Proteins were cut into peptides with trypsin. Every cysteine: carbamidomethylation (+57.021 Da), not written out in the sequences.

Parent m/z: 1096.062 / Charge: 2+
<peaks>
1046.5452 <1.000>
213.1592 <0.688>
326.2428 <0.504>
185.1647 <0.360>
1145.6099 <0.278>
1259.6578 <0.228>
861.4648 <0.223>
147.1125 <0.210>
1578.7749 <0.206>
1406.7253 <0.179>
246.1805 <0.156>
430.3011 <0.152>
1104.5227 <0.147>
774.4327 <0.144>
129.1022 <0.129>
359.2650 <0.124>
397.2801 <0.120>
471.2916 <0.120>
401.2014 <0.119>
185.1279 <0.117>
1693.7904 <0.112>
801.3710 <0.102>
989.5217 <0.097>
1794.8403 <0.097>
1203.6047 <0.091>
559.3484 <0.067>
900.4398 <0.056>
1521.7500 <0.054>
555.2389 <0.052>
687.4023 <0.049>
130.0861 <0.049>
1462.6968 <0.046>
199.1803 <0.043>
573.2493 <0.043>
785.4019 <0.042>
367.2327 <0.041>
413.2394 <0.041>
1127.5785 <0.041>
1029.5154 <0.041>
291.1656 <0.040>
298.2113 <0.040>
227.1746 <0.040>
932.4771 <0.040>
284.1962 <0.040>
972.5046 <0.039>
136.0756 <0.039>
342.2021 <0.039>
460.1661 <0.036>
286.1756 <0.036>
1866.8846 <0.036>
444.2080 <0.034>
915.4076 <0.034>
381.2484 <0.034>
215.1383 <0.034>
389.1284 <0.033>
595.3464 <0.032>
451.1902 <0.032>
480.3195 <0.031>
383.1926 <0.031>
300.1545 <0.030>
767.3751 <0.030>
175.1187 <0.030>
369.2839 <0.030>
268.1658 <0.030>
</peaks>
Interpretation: VILATDGDFNVGQSSQEALVK (prob. 0.99)
PTMs: none
Theoretical neutral mass: 2190.1168 Da
Share of listed intensity explained: 84%
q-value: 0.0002
Precursor neutral mass: 2190.109 Da
Ion assignments:
<peaks>
1046.5452 <1.000> y(10)
213.1592 <0.688> b(2)
326.2428 <0.504> b(3)
185.1647 <0.360> a(2)
1145.6099 <0.278> y(11)
1259.6578 <0.228> y(12)
861.4648 <0.223> y(8)
147.1125 <0.210> y(1)
1578.7749 <0.206> y(15)
1406.7253 <0.179> y(13)
246.1805 <0.156> y(2)
430.3011 <0.152> y(4)
1104.5227 <0.147> unassigned
774.4327 <0.144> y(7)
129.1022 <0.129> y(1)-H2O
359.2650 <0.124> y(3)
397.2801 <0.120> b(4)
471.2916 <0.120> unassigned
401.2014 <0.119> internal LATD
185.1279 <0.117> internal LA
1693.7904 <0.112> y(16)
801.3710 <0.102> unassigned
989.5217 <0.097> y(9)
1794.8403 <0.097> y(17)
1203.6047 <0.091> unassigned
559.3484 <0.067> y(5)
900.4398 <0.056> unassigned
1521.7500 <0.054> y(14)
555.2389 <0.052> unassigned
687.4023 <0.049> y(6)
130.0861 <0.049> y(1)-NH3
1462.6968 <0.046> unassigned
199.1803 <0.043> internal IL-CO
573.2493 <0.043> unassigned
785.4019 <0.042> b(8)
367.2327 <0.041> unassigned
413.2394 <0.041> internal EALV
1127.5785 <0.041> b(11)-H2O
1029.5154 <0.041> y(10)-NH3
291.1656 <0.040> unassigned
298.2113 <0.040> internal ILA
227.1746 <0.040> internal IL
932.4771 <0.040> b(9)
284.1962 <0.040> internal ALV
972.5046 <0.039> y(9)-NH3
136.0756 <0.039> unassigned
342.2021 <0.039> unassigned
460.1661 <0.036> unassigned
286.1756 <0.036> internal LAT
1866.8846 <0.036> unassigned
444.2080 <0.034> unassigned
915.4076 <0.034> unassigned
381.2484 <0.034> unassigned
215.1383 <0.034> unassigned
389.1284 <0.033> internal TDGD
595.3464 <0.032> b(6)-H2O
451.1902 <0.032> unassigned
480.3195 <0.031> b(5)-H2O
383.1926 <0.031> unassigned
300.1545 <0.030> unassigned
767.3751 <0.030> unassigned
175.1187 <0.030> unassigned
369.2839 <0.030> a(4)
268.1658 <0.030> internal LAT-H2O
</peaks>